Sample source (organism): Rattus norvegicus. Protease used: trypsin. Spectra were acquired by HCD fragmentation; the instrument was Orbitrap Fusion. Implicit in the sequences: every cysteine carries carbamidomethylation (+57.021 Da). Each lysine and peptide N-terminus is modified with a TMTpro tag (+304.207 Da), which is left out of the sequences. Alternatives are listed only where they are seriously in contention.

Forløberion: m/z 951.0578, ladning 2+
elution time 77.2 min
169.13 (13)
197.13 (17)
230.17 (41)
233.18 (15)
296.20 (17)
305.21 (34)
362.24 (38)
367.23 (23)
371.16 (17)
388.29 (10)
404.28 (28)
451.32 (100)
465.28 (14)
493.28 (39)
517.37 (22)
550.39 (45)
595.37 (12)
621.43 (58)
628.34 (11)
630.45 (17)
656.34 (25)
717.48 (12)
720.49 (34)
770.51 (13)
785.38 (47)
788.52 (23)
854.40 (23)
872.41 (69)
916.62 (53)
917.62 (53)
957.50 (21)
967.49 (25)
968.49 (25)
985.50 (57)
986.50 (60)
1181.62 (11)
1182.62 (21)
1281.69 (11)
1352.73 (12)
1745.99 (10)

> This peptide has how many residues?
It contains 12 residues.

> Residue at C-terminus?
Lysine, written K.

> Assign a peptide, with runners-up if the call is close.
GMYESLPVVAVK, 99%

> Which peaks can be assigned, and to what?
451.32 -> y(1)+; 550.39 -> y(2)+; 621.43 -> y(3)+; 720.49 -> y(4)+; 916.62 -> y(6)+; 362.24 -> b(1)+; 493.28 -> b(2)+; 656.34 -> b(3)+; 785.38 -> b(4)+; 872.41 -> b(5)+; 985.50 -> b(6)+; 1181.62 -> b(8)+; 854.40 -> b(5)-H2O+; 967.49 -> b(6)-H2O+; 465.28 -> a(2)+; 628.34 -> a(3)+; 957.50 -> a(6)+; 169.13 -> int(PV-CO); 197.13 -> int(PV); 296.20 -> int(PVV); 367.23 -> int(PVVA); 305.21 -> tag ion; 917.62 -> y(6)+ iso1; 968.49 -> b(6)-H2O+ iso1; 986.50 -> b(6)+ iso1